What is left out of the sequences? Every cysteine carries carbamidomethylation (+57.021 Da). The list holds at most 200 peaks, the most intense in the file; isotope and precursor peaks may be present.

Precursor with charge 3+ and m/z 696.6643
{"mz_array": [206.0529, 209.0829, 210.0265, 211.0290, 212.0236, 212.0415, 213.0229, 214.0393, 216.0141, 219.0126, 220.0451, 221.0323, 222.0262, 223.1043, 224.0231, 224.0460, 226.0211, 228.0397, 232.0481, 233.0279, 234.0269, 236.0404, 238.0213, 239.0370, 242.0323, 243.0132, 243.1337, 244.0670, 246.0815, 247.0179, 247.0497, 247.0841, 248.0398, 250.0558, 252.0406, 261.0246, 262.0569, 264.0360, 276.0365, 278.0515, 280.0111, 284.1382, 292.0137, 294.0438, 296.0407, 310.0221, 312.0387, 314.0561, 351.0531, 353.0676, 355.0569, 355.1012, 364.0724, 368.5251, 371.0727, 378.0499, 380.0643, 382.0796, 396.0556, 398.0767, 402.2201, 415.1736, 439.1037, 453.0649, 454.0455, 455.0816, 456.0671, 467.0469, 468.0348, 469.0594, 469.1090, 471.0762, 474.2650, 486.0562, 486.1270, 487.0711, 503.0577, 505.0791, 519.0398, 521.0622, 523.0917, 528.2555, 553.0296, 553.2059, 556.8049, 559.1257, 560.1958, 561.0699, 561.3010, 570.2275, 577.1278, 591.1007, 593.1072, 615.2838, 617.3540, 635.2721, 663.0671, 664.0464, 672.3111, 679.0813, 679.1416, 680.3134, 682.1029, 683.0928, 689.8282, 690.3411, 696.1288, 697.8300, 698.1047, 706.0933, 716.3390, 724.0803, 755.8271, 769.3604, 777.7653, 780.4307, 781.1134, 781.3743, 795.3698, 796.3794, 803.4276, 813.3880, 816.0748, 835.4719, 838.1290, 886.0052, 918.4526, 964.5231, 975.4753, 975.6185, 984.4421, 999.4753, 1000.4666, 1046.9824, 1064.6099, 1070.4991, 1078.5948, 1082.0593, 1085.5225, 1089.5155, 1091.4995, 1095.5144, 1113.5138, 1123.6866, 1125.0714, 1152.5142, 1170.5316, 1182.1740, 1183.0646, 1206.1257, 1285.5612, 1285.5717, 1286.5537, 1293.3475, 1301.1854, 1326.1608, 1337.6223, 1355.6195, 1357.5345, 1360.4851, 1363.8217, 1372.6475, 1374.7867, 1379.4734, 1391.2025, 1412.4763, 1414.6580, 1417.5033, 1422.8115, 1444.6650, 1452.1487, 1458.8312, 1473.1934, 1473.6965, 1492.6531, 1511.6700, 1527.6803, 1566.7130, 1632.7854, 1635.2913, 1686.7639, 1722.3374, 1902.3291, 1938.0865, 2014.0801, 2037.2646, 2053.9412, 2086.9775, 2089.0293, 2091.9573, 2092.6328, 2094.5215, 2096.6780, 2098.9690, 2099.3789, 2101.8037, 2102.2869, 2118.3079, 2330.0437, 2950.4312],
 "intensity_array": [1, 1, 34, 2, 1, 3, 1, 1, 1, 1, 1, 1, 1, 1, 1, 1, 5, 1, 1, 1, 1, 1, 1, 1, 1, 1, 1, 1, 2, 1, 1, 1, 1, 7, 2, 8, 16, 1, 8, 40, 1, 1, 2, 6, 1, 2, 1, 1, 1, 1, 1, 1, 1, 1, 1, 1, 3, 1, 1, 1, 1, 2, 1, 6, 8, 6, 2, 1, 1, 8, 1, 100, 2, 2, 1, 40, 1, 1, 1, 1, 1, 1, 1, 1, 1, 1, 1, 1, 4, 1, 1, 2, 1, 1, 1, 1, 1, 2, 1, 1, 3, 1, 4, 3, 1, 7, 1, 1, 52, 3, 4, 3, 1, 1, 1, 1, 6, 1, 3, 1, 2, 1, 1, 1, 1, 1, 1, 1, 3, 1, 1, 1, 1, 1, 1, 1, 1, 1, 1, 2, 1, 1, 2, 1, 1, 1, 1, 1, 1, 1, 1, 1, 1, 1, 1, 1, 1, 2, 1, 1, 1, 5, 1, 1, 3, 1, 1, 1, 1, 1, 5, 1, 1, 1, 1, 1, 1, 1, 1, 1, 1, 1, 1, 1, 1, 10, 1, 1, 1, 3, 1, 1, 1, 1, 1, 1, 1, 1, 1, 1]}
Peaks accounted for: 402.2201 [y7^2], 415.1736 [b3], 474.2650 [y4], 528.2555 [b4], 561.3010 [y5], 615.2838 [b5], 690.3411 [y6], 716.3390 [b6], 755.8271 [b13-NH3^2], 795.3698 [b7-H2O], 796.3794 [b7-H2O M+1], 803.4276 [y7], 813.3880 [b7], 918.4526 [y8], 975.4753 [y9], 999.4753 [b8], 1085.5225 [a9], 1089.5155 [y10], 1095.5144 [b9-H2O], 1113.5138 [b9], 1152.5142 [b10-H2O], 1170.5316 [b10], 1285.5612 [b11], 1286.5537 [b11 M+1], 1355.6195 [y12-NH3], 1372.6475 [y12], 1527.6803 [b13]
Ranked matches:
#1 YHNISTPWNGDIESGIER [high, 90%]
Calculated monoisotopic mass: 2086.9708 Da; Precursor mass error: +0.1 ppm; Backbone bonds with an ion: 12 of 17; Source protein: Galactokinase (GAL1, P04385); Position in protein: 321-338; Measured neutral mass: 2086.971 Da; Order not fixed by the main ion series: Y1-N3, G15-R18

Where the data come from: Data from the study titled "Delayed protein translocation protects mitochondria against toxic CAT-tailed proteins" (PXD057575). Sample species: Saccharomyces cerevisiae. Sample details: material: cells; treatment: GFP-Trap pull-down of NS-mtGFP; medium: SLac-Ura with 0.5% galactose; time: 20 h growth; extract: on-bead tryptic digest. For digestion, trypsin was used. The mass spectrometer used for acquisition was impact II. Note that fragments of known charge are reported as if singly charged.